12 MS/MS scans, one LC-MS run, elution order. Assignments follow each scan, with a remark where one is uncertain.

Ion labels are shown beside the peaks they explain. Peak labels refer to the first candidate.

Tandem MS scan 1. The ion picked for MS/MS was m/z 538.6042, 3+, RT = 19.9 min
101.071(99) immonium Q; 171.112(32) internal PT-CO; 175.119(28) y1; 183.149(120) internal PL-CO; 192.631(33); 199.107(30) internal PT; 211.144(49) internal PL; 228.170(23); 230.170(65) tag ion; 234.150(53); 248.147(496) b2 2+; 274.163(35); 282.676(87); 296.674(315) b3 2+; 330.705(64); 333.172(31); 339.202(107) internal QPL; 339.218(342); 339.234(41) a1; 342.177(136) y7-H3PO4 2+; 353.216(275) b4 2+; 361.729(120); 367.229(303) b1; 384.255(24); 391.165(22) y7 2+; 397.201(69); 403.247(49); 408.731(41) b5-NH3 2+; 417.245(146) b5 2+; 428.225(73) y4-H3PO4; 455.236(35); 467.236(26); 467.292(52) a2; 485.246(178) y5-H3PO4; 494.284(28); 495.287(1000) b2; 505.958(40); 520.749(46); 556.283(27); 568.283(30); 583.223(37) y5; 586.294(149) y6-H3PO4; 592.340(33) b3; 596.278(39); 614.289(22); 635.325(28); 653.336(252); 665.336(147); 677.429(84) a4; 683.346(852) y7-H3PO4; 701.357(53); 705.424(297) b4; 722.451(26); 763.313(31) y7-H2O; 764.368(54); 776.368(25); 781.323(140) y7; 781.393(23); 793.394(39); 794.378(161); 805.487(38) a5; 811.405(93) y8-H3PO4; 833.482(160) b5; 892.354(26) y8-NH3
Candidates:
1) [TMT6plex]-HQPLQPTGPS[Phospho]SR, 0.55
2) [TMT6plex]-HQPLQPTGPSS[Phospho]R, 0.45
From protein: Histidine-rich calcium-binding protein (Hrc, Q9WVE4)

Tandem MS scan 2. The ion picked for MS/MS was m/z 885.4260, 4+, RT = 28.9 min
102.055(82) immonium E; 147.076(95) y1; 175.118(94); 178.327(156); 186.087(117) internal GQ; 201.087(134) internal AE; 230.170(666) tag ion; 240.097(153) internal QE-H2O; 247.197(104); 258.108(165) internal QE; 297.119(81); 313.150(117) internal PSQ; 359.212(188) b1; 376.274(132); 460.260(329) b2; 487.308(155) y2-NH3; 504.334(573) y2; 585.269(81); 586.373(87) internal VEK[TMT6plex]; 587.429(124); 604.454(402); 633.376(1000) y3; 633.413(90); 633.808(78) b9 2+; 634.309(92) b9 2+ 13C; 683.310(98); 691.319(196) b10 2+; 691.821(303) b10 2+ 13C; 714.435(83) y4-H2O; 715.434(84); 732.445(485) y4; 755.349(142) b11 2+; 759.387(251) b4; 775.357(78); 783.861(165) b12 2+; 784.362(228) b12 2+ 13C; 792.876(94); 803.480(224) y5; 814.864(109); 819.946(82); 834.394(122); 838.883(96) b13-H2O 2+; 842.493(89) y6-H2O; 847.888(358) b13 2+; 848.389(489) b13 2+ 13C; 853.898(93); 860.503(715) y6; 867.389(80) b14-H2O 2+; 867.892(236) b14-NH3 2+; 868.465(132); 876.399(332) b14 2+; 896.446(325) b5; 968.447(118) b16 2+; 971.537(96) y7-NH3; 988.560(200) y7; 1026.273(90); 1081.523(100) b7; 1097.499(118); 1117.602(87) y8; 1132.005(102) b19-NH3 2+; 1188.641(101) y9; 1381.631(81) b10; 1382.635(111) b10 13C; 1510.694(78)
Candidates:
1) [TMT6plex]-ETPW[Oxidation]HGQGQDQGQGPSQESAAEQGAVEK[TMT6plex]Q, 0.70
2) something unlisted, 0.30

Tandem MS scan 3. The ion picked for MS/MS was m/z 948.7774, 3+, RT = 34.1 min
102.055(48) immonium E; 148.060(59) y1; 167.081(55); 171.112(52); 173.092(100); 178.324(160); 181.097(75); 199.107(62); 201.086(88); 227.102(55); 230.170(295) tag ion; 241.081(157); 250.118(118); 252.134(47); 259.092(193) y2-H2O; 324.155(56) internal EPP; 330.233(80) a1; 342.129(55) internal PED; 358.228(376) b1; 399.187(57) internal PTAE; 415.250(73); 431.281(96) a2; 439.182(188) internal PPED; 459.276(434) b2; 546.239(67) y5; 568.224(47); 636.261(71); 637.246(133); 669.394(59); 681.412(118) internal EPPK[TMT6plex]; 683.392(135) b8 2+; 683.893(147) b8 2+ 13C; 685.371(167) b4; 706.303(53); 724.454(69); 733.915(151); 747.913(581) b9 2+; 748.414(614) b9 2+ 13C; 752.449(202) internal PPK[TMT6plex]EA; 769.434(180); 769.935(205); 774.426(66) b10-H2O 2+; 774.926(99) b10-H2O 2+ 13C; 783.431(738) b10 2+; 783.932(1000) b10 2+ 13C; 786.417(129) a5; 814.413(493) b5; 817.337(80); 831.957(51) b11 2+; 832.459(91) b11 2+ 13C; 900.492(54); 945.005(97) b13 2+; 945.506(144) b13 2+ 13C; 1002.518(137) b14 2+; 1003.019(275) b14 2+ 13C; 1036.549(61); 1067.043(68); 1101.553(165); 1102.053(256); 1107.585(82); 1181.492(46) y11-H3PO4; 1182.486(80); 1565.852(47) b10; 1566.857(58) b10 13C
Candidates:
1) [TMT6plex]-QTPEEPPK[TMT6plex]EAPPEDQS[Phospho]PTAEE, 0.98
Mods: a TMT 6/10/11-plex tag on the N-terminus, a TMT 6/10/11-plex tag on K8 and phosphorylation on S16; Theoretical neutral mass: 2843.3156 Da; Error: -1.8 ppm; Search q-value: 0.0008; From protein: Myosin-binding protein C, fast-type (Mybpc2, Q5XKE0); Stretches of unproven order: P3-E4, P6-K8, P12-E13, Q15-S16, P17-E20

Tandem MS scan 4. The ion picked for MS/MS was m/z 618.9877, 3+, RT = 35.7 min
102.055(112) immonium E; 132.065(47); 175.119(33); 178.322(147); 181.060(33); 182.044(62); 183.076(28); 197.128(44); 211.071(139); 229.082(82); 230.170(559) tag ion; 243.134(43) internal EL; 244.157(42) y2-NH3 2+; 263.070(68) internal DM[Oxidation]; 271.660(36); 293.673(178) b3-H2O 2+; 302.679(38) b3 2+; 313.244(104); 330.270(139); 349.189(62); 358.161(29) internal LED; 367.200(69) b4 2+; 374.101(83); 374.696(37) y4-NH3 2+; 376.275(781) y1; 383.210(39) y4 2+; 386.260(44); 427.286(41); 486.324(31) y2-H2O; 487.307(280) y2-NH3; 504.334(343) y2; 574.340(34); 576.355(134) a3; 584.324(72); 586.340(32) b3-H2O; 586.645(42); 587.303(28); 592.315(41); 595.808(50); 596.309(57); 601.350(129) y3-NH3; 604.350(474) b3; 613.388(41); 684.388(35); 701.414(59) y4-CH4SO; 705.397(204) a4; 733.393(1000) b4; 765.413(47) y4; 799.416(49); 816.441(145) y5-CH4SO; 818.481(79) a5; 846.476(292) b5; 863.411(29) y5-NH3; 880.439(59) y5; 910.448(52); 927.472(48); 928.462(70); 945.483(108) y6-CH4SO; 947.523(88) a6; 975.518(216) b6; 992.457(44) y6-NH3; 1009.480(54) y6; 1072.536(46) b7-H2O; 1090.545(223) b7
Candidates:
1) [TMT6plex]-SSK[Lactyl]ELEDM[Oxidation]NQK[TMT6plex], 0.75
2) something unlisted, 0.25

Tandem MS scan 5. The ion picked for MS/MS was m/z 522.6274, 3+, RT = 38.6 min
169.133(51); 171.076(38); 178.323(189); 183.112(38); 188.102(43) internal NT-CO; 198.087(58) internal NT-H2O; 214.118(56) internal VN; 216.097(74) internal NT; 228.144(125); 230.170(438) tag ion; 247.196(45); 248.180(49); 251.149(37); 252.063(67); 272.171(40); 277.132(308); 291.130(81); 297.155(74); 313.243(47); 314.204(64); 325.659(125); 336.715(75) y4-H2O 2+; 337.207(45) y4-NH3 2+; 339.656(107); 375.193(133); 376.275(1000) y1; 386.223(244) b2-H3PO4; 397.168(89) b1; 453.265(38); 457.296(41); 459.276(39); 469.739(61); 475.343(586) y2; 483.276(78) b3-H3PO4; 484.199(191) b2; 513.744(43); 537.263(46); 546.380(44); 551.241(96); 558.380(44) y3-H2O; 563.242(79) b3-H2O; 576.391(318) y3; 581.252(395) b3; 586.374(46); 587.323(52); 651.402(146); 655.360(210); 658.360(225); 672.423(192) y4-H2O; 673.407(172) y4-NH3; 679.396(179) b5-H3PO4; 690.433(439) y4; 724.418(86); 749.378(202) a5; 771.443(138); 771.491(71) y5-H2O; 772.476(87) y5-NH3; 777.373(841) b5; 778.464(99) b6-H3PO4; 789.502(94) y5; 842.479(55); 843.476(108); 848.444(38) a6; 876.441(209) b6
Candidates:
1) [TMT6plex]-S[Phospho]SPPVVNTVK[TMT6plex], 0.85
2) [TMT6plex]-SS[Phospho]PPVVNTVK[TMT6plex], 0.15
Mods: a TMT 6/10/11-plex tag on the N-terminus, phosphorylation on S1 and a TMT 6/10/11-plex tag on K10; Theoretical neutral mass: 1564.8632 Da; Error: -1.8 ppm; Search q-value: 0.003; From protein: Carboxylesterase 1D (Ces1d, Q8VCT4); Stretches of unproven order: P4-V5

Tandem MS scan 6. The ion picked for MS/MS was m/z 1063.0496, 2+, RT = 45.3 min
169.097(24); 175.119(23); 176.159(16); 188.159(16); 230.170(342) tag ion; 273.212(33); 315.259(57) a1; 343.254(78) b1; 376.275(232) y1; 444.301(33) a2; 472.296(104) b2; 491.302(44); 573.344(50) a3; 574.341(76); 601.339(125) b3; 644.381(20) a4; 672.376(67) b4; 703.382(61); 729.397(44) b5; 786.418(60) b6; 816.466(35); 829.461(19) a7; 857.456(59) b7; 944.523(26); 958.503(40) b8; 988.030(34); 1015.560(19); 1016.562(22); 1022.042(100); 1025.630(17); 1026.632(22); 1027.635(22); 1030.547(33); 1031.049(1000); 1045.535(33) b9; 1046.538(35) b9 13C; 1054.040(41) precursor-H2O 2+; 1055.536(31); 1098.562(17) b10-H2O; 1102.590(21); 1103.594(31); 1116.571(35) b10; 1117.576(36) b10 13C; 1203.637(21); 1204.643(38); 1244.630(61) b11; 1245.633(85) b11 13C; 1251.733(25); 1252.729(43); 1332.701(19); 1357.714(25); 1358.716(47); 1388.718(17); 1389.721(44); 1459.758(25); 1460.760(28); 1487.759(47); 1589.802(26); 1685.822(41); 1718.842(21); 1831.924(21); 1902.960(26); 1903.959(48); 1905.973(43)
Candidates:
1) [TMT6plex]-LEEAGGATSAQVEM[Dioxidation]NK[TMT6plex], 0.85
2) something unlisted, 0.15
Mods: a TMT 6/10/11-plex tag on the N-terminus, dioxidation on M14 and a TMT 6/10/11-plex tag on K16; Theoretical neutral mass: 2124.0774 Da; Error: +3.4 ppm; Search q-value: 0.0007; From protein: Myosin-8 (Myh8, P13542); Stretches of unproven order: V12-N15

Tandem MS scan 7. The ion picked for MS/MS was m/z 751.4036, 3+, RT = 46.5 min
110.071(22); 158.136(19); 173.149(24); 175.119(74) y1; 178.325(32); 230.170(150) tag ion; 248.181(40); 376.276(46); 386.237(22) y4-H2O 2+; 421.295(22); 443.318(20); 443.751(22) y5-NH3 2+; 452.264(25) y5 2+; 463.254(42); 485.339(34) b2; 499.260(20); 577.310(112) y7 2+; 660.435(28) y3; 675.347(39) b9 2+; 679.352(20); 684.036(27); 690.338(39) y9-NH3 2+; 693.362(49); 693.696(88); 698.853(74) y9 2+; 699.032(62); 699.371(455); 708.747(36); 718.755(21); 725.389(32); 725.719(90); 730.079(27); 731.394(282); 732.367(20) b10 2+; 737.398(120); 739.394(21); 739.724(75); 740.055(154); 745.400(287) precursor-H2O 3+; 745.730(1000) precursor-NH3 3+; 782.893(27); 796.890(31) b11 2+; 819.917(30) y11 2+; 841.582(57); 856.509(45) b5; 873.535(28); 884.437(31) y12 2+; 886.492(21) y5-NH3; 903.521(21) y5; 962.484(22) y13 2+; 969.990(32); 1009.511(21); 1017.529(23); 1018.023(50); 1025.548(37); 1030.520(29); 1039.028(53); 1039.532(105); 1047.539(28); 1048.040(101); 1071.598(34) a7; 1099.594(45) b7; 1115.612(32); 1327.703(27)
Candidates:
1) [TMT6plex]-VRELENEVENEQK[TMT6plex]R, carrying a sodium ion in place of a proton (+21.982 Da) at an undetermined site, 0.90
From protein: Myosin-4 (Myh4, Q5SX39)

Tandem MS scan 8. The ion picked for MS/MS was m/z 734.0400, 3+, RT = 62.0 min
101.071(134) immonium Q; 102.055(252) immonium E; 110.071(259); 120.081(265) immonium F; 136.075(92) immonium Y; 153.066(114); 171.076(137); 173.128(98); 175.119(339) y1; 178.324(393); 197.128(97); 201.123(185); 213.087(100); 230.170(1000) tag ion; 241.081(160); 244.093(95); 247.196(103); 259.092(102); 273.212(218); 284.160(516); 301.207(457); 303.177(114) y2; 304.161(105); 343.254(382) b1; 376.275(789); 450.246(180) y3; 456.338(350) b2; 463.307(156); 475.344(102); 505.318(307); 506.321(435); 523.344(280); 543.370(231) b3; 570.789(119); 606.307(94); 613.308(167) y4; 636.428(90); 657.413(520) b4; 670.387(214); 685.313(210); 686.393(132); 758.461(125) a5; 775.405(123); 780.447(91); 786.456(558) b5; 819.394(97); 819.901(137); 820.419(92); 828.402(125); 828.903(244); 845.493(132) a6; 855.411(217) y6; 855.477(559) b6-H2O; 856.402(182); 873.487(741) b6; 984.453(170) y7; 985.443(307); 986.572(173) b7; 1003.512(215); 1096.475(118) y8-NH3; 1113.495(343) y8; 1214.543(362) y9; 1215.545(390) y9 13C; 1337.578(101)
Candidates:
1) [TMT6plex]-ILSNESLTQ[Deamidated]ENQYFQR, 0.60
2) [TMT6plex]-ILSNESLTQENQ[Deamidated]YFQR, 0.25
3) [TMT6plex]-ILSNESLTQEN[Deamidated]QYFQR, 0.10
From protein: Protein-arginine deiminase type-2 (Padi2, Q08642)

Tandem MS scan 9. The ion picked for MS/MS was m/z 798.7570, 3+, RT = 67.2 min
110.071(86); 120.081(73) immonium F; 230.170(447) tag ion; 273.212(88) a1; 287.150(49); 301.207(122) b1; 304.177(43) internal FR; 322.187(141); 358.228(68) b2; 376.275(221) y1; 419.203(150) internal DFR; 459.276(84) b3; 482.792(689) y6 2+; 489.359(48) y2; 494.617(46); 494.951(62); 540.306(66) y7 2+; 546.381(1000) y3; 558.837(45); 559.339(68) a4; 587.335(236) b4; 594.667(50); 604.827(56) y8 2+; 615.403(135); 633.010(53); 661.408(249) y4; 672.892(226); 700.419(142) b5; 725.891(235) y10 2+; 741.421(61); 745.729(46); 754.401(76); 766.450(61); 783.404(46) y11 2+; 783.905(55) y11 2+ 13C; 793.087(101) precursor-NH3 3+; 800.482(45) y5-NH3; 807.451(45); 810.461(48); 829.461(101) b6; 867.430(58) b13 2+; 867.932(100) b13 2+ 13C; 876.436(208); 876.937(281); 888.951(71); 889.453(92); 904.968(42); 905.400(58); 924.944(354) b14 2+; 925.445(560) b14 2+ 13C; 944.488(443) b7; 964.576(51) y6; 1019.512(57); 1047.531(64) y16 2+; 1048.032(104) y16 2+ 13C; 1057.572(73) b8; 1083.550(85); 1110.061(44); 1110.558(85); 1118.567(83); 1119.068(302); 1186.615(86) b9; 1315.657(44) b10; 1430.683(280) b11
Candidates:
1) [TMT6plex]-AGTQIEN[Deamidated]IEEDFRDGLK[TMT6plex], 0.99
Mods: a TMT 6/10/11-plex tag on the N-terminus, deamidation on N7 and a TMT 6/10/11-plex tag on K17; Theoretical neutral mass: 2393.2480 Da; Error: +0.5 ppm; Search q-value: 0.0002; From protein: Alpha-actinin-1 (Actn1, Q7TPR4); Stretches of unproven order: F12-R13

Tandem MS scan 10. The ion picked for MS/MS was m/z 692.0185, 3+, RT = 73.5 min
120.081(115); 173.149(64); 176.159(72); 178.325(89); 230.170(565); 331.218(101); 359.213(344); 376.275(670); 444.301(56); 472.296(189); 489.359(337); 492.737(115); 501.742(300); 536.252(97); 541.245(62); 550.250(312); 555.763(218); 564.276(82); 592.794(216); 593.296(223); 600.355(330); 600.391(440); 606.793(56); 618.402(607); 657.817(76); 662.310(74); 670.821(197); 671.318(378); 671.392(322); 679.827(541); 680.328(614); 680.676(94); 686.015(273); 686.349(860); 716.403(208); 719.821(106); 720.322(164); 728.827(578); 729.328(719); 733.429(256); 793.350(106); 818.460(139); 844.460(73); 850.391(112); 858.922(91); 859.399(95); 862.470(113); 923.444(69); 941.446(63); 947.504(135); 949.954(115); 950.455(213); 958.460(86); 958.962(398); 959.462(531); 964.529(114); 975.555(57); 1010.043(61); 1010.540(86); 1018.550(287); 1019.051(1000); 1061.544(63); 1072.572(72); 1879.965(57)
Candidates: unidentified

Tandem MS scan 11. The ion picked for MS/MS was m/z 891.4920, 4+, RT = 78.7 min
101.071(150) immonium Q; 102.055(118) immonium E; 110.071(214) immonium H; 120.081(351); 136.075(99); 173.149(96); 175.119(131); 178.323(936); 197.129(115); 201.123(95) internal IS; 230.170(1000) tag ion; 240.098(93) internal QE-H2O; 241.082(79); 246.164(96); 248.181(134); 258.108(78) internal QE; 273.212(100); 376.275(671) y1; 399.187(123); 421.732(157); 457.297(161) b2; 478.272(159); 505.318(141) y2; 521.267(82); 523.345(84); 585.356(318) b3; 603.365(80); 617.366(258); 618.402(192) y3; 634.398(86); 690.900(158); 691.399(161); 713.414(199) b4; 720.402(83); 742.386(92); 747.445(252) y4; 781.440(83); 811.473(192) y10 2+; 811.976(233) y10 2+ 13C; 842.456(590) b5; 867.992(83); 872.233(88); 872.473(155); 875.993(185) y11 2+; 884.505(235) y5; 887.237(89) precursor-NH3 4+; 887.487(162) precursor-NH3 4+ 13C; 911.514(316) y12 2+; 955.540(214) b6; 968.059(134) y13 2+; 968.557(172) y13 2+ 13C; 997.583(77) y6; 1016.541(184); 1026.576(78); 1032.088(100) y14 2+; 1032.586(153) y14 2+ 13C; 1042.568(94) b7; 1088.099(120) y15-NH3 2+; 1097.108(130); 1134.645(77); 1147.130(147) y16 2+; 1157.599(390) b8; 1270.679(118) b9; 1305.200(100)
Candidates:
1) [TMT6plex]-NLQQEISDLTEQIAEGGK[TMT6plex]H[Oxidation]IHELEK[TMT6plex], 0.40
2) something unlisted, 0.60

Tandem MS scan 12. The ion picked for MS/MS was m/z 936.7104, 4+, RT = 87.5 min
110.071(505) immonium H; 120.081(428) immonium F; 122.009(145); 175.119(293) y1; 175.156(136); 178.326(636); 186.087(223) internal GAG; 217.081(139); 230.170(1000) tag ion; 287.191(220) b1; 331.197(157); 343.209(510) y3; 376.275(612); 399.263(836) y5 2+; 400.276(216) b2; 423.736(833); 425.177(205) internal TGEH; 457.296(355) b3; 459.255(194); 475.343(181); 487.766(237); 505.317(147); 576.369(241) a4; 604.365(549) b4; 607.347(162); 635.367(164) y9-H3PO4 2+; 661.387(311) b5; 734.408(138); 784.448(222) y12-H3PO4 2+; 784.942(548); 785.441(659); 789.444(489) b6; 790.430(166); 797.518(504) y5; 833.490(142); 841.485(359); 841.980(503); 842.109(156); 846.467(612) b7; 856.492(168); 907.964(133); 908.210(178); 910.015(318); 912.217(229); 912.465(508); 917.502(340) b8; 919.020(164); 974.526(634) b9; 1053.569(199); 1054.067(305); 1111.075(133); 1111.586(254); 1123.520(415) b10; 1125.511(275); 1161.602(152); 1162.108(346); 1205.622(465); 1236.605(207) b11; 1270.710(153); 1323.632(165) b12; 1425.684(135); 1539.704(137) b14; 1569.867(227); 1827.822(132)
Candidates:
1) [TMT6plex]-GIGFGQGAGC[Methylthio]LSTDTGEHLGLQFQQS[Phospho]PK[TMT6plex]PAR with an M+2 precursor, 0.85
2) [TMT6plex]-GIGFGQGAGC[Methylthio]LSTDT[Phospho]GEHLGLQ[Deamidated]FQQSPK[TMT6plex]PAR with an M+1 precursor, 0.05
Mods: a TMT 6/10/11-plex tag on the N-terminus, methylthio (MMTS) blocking on C10, phosphorylation on S26 and a TMT 6/10/11-plex tag on K28; Theoretical neutral mass: 3740.8210 Da; From protein: Cysteine and glycine-rich protein 3 (Csrp3, P50462); Stretches of unproven order: T13-D14, T15-S26, P27-K28, P29-A30

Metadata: The sample analysed here came from Mus musculus. Experimental condition: strain: C57BL/6J; material: quadriceps muscle; extract: TiO2 phosphopeptide enrichment (acetyl-lysine flow-through); sex: female; mixed groups: young, aged, aged + Corylin, pooled reference. Protease: trypsin. The instrument was Orbitrap Fusion Lumos.